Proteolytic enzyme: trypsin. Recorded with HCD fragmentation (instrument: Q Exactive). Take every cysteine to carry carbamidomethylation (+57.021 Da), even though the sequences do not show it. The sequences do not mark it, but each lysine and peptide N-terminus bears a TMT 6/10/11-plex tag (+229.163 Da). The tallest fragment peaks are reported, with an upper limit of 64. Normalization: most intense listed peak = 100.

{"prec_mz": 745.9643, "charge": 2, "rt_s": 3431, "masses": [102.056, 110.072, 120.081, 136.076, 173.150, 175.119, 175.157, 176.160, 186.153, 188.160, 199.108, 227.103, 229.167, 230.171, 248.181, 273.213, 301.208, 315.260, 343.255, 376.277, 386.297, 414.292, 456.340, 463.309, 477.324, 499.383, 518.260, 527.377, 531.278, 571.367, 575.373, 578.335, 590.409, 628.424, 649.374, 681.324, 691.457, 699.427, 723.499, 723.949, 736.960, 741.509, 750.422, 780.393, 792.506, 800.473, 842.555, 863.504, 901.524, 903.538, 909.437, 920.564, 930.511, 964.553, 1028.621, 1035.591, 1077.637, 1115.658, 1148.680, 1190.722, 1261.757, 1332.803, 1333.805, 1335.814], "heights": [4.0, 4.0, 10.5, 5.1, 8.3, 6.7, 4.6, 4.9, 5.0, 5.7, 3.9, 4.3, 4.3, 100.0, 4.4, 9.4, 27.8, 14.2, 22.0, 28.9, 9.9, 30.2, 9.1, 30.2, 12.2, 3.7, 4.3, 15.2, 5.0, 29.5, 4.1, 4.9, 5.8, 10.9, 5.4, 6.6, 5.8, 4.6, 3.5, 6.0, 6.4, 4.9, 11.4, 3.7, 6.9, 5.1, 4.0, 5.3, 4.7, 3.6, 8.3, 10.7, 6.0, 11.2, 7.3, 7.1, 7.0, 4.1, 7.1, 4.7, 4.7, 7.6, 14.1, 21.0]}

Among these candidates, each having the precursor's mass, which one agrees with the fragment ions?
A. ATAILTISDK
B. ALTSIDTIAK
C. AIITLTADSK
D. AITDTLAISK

Candidate C.

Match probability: 99%
Peak assignments: whole tag = 230.171; a1 = 273.213; b1 = 301.208; y1 = 376.277; a2 = 386.297; b2 = 414.292; y2 = 463.309; a3 = 499.383; b3 = 527.377; y3 = 578.335; b4 = 628.424; y4 = 649.374; b5-H2O = 723.499; p-H2O++ = 736.960; b5 = 741.509; y5 = 750.422; b6 = 842.555; y6 = 863.504; y7 = 964.553; b8 = 1028.621; y8 = 1077.637; b9 = 1115.658; y9 = 1190.722
Probably co-isolated: LLDQTTLTK, 2+, precursor 745.96. Ions: b2 = 456.340; y2 = 477.324; b3 = 571.367; y3 = 590.409; y4 = 691.457; b4 = 699.427; y5 = 792.506; b5 = 800.473; b6 = 901.524; y6 = 920.564; y7 = 1035.591; y8 = 1148.680